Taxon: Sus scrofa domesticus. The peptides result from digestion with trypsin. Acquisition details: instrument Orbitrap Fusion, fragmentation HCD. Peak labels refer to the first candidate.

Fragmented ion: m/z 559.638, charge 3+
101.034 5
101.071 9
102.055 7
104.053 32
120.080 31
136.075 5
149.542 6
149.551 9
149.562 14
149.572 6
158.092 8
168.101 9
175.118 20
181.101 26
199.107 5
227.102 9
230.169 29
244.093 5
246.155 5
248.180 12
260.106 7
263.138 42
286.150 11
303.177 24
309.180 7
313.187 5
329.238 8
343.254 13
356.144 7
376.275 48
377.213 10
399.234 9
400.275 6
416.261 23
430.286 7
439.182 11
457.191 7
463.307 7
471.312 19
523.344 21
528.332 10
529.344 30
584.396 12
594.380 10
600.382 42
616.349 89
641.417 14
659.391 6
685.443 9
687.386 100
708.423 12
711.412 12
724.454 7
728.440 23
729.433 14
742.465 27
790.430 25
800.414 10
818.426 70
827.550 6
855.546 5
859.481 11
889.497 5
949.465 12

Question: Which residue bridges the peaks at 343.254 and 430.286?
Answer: Observed difference: 87.032. Matching residue: serine (S). Residue mass: 87.032.

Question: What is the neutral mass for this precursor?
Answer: Taking the proton mass 1.00728 off the m/z and then multiplying by 3 gives 1675.892 Da.

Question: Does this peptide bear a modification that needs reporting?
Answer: Yes, namely a TMT 6/10/11-plex tag on the N-terminus.

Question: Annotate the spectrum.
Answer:
175.118,y1+ +R
246.155,y2+ +A
303.177,y3+ +G
416.261,y4+ +L
529.344,y5+ +L
600.382,y6+ +A
728.440,y7+ +Q
859.481,y8+ +M
343.254,b1+ +[TMT6plex]-I
430.286,b2+ +S
616.349,b4+ +AD
687.386,b5+ +A
818.426,b6+ +M
949.465,b7+ +M
158.092,y1-NH3+
286.150,y3-NH3+
399.234,y4-NH3+
711.412,y7-NH3+
800.414,b6-H2O+
659.391,a5+
790.430,a6+
260.106,int(MQ)
313.187,int(QAL)
101.071,imm Q
104.053,imm M
230.169,tag ion

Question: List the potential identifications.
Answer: [TMT6plex]-ISADAMMQALLGAR
Confidence in the match: high, 99%

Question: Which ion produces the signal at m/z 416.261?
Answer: Peak m/z 416.261 -> y4+: the last 4 residues (LGAR), charge 1+.